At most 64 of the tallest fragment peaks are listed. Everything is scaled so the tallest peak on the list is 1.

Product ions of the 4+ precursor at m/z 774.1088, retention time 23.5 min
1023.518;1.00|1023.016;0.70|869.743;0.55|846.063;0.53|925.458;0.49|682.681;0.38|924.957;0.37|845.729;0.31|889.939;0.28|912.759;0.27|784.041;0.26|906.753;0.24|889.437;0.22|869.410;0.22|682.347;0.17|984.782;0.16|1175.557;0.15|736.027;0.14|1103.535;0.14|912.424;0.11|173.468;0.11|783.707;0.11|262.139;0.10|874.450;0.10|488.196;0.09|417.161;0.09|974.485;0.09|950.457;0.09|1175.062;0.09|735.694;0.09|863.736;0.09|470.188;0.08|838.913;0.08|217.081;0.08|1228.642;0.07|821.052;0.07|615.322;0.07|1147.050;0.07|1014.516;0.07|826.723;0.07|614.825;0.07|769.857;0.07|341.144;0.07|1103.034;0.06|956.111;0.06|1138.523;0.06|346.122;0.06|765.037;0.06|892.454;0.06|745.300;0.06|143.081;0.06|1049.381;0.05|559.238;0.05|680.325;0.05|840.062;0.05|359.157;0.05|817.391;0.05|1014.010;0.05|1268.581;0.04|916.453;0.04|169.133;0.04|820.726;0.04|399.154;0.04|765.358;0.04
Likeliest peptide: AASEQ[Deamidated]AGEGSC[Carbamidomethyl]PVATSSHHPEKPTSVLDDK (98%)
Molecular formula: C127H201N37O51S
Monoisotopic mass: 3092.3993 Da
Precursor mass error: +2.2 ppm
Protein: Reticulon-like protein (rtn1, B6JZ25)
Protein positions: 79-108
Precursor neutral mass: 3092.406 Da
Order not fixed by the main ion series: S3-E4, G9-S10, S16-H19, P20-K22, P23-D28, D29-K30
Assignments: 262.139 = y2+ | 874.450 = y8+ | 1228.642 = y11+ | 614.825 = y11++ | 838.913 = y15++ | 889.437 = y16++ | 924.957 = y17++ | 974.485 = y18++ | 1023.016 = y19++ | 682.347 = y19+++ | 1103.034 = y20++ | 735.694 = y20+++ | 1175.062 = y22++ | 783.707 = y22+++ | 826.723 = y23+++ | 845.729 = y24+++ | 869.410 = y25+++ | 912.424 = y26+++ | 143.081 = b2+ | 359.157 = b4+ | 488.196 = b5+ | 559.238 = b6+ | 745.300 = b8+ | 1049.381 = b11+ | 916.453 = y17-NH3++ | 1014.010 = y19-H2O++ | 341.144 = b4-H2O+ | 470.188 = b5-H2O+ | 769.857 = precursor-NH3++++ | 346.122 = internal-SEQ[Deamidated] | 417.161 = internal-ASEQ[Deamidated] | 615.322 = y11++ iso1 | 682.681 = y19+++ iso1 | 736.027 = y20+++ iso1 | 784.041 = y22+++ iso1 | 846.063 = y24+++ iso1 | 869.743 = y25+++ iso1 | 889.939 = y16++ iso1 | 912.759 = y26+++ iso1 | 925.458 = y17++ iso1 | 1014.516 = y19-H2O++ iso1 | 1023.518 = y19++ iso1 | 1103.535 = y20++ iso1 | 1175.557 = y22++ iso1

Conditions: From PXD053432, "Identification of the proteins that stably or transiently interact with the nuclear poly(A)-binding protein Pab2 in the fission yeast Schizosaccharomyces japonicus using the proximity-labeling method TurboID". The sample derives from Schizosaccharomyces japonicus. The proteins were cleaved with trypsin. Run on Orbitrap Fusion, fragmented with HCD.